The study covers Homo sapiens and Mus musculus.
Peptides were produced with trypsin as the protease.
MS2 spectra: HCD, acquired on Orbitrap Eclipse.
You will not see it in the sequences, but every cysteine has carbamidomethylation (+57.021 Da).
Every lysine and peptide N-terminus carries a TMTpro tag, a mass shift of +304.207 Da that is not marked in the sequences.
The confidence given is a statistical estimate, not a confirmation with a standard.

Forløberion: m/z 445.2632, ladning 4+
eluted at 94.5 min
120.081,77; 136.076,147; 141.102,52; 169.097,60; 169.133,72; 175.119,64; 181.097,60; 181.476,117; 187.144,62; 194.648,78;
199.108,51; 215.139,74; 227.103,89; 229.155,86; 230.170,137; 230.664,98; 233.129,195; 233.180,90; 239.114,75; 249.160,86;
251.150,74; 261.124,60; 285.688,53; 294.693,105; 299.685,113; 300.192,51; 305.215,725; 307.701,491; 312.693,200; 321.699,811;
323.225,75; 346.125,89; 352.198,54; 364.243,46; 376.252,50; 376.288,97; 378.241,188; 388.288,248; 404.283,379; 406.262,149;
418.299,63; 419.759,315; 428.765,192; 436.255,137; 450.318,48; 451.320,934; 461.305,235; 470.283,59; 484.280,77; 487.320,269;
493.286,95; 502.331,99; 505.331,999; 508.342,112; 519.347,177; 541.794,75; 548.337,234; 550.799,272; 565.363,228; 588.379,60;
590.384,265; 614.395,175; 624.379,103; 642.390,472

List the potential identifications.
#1 VTHLTEDLNK	confident

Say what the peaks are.
187.14	LT-CO internal
215.14	LT internal
239.11	TH internal
251.15	HL internal
305.22	tag ion
312.69	b3-H2O^2+
321.70	b3^2+
346.13	TED internal
352.20	THL internal
376.29	a1
378.24	b4^2+
404.28	b1
419.76	b5-H2O^2+
428.77	b5^2+
451.32	y1
484.28	b6-H2O^2+
487.32	b2-H2O
493.29	b6^2+
505.33	b2
541.79	b7-H2O^2+
548.34	y2-NH3
550.80	b7^2+
565.36	y2
614.40	a3
624.38	b3-H2O
642.39	b3

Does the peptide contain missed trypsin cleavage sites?
Zero missed sites.